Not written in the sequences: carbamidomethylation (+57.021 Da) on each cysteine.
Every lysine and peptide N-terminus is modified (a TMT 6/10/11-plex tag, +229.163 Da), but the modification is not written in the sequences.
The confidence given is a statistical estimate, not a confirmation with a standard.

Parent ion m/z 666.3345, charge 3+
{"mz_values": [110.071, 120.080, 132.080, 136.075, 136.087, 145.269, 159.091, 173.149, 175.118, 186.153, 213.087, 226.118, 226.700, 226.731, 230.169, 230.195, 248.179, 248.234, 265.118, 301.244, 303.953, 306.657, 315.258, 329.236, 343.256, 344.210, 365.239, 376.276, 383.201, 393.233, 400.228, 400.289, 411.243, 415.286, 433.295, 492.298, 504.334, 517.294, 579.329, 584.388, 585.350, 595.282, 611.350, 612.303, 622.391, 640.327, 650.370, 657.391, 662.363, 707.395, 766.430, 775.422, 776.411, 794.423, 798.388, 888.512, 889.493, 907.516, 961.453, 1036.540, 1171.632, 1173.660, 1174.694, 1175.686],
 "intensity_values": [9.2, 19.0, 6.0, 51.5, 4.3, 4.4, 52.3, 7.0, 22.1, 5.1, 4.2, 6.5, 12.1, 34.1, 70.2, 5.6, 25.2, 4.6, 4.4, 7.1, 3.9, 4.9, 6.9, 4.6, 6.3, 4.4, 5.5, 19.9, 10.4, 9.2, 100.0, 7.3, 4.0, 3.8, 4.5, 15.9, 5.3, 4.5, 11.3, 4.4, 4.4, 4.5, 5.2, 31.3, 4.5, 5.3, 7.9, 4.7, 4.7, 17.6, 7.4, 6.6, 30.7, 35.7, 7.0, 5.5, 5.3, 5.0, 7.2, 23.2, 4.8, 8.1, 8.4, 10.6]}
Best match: YVSAGSIEYWPDPQR (99%)
Mods: only the fixed ones
Formula: C89[13C]4H134N21[15N]O27
Calculated mass: 1995.9893 Da
Explained intensity: 65%
Matched peaks:
136.075: immonium Y
159.091: immonium W
175.118: y1
213.087: int PD
226.118: int PQ
230.169: intact tag
306.657: y5++
365.239: a1
383.201: y3-NH3
393.233: b1
400.228: y3
492.298: b2
579.329: b3
595.282: y5-NH3
612.303: y5
650.370: b4
707.395: b5
766.430: a6
776.411: b6-H2O
794.423: b6
798.388: y6
889.493: b7-H2O
907.516: b7
961.453: y7
1036.540: b8

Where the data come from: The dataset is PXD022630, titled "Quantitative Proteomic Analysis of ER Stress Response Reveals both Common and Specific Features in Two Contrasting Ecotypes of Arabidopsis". The origin of the sample is Arabidopsis thaliana. The sample: material: whole seedlings. Proteolysis was carried out with trypsin. Instrument used: Q Exactive. Fragmentation used: HCD.